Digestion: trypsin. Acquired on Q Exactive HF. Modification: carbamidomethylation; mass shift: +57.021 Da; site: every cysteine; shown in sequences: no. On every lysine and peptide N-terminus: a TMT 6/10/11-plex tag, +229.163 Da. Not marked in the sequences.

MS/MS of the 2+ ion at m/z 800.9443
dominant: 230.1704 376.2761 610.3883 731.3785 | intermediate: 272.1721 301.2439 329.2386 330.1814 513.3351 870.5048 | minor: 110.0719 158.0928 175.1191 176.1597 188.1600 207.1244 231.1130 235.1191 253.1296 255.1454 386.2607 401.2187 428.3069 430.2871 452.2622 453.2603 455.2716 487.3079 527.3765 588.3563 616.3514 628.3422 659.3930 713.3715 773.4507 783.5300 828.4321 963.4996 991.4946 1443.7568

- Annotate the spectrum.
    376.2761 y1
  513.3351 y2
  610.3883 y3
  773.4507 y4
  870.5048 y5
  329.2386 b1
  430.2871 b2
  487.3079 b3
  616.3514 b4
  731.3785 b5
  828.4321 b6
  991.4946 b7
  713.3715 b5-H2O
  301.2439 a1
  588.3563 a4
  963.4996 a7
  207.1244 internal PH-CO
  235.1191 internal PH
  110.0719 imm. H
  230.1704 intact tag

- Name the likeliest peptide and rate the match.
  VTGEDPYPHK, probability 0.99

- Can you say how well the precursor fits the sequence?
  The m/z should be 800.9404 in theory, so the error is +4.9 ppm.

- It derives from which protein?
  Lysine--tRNA ligase (Kars1, Q99MN1), residues 87 to 96.